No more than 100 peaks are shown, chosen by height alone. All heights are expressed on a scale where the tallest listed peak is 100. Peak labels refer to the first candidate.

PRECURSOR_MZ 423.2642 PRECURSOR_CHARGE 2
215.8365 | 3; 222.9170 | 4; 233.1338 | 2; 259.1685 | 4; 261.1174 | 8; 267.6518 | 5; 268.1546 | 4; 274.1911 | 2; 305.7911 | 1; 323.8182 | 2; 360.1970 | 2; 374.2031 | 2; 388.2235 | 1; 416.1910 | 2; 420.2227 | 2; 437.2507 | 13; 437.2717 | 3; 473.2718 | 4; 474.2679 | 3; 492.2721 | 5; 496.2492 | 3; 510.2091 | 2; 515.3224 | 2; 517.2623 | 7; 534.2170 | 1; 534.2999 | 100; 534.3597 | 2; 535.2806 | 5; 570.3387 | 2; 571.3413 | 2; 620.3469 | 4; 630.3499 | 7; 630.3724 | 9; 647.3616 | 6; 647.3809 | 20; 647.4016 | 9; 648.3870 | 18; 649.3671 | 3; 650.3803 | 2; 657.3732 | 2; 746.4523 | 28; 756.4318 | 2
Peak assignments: 267.65 (y4(2+)) | 274.19 (y2) | 374.20 (int(LPY)) | 420.22 (y3-NH3) | 437.25 (y3) | 473.27 (int(VLPY)) | 534.30 (y4) | 630.35 (y5-NH3) | 647.38 (y5) | 746.45 (y6)
Call: VVLPYVR, 0.99
Modifications: none | Backbone bonds with an ion: 5 of 6 | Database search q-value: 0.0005 | Observed mass: 844.514 Da | Order not fixed by the main ion series: V6-R7

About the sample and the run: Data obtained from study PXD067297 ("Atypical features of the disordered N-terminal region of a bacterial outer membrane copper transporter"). The sample was taken from Caulobacter vibrioides NA1000. Conditions of this sample: strain: NA1000; medium: PYE. Proteolytic enzyme: trypsin. Run on timsTOF Pro.